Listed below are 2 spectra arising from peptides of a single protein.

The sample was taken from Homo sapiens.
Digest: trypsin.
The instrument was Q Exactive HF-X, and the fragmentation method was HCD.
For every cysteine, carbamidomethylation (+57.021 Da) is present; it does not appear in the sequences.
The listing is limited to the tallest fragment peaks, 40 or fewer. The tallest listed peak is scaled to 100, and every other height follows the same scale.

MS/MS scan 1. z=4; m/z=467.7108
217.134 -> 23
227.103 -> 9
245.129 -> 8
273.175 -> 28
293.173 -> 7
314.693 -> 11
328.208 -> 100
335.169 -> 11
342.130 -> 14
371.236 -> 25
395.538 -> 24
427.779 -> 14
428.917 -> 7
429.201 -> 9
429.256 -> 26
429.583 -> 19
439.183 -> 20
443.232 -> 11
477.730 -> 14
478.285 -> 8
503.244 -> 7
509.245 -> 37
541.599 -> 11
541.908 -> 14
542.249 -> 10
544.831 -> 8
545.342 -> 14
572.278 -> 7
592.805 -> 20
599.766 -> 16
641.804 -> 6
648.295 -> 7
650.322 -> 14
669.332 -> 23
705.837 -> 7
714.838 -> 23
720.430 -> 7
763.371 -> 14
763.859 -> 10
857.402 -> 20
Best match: FPPEDFR(+6)HS(ph)PEDFR(+6) - very strong
Peak labels:
| m/z | ion |
|---|---|
| 328.208 | y2 |
| 669.332 | y5 |
| 217.134 | a2 |
| 714.838 | y11-H3PO4^2 |
| 439.183 | internal-PPED |
| 592.805 | y9-H3PO4^2 |
| 650.322 | y10-H3PO4^2 |
| 763.371 | y12-H3PO4^2 |
| 342.130 | internal-PED |
| 541.908 | y12^3 |
| 443.232 | y3 |
| 335.169 | y5^2 |
| 227.103 | internal-PE |
| 245.129 | b2 |
| 572.278 | y4 |

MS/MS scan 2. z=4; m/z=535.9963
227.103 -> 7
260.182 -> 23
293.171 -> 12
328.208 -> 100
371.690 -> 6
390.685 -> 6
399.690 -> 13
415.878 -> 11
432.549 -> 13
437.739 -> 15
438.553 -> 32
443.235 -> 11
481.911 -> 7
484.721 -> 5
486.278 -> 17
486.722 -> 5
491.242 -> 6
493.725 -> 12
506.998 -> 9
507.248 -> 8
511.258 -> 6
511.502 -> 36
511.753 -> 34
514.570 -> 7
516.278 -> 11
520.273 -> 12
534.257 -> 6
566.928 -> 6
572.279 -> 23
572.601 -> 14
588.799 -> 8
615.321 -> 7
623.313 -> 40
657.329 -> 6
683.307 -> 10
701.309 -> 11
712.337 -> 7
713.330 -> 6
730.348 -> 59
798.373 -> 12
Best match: R(+6)PPEEDFR(+6)HS(ph)PEEDFR(+6) - very strong
Peak labels:
| m/z | ion |
|---|---|
| 328.208 | y2 |
| 730.348 | b6 |
| 623.313 | b10-H3PO4^2 |
| 511.502 | parent-H3PO4^4 |
| 511.753 | parent-H3PO4^4 iso1 |
| 572.279 | y4 |
| 260.182 | b2 |
| 486.278 | b4 |
| 399.690 | y6^2 |
| 798.373 | y6 |
| 520.273 | b8^2 |
| 443.235 | y3 |
| 683.307 | y5-H2O |
| 588.799 | b9^2 |
| 615.321 | b5 |
| 712.337 | b6-H2O |
| 227.103 | internal-PE |
| 390.685 | y6-H2O^2 |
| 657.329 | y10-H3PO4^2 |

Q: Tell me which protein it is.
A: RNA-binding protein 12B (RBM12B, Q8IXT5).

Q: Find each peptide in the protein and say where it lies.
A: FPPEDFRHSPEDFR (567-580), RPPEEDFRHSPEEDFR (701-716).

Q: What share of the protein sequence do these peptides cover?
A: The sequence coverage is 30 of 1001 residues, equal to 3%.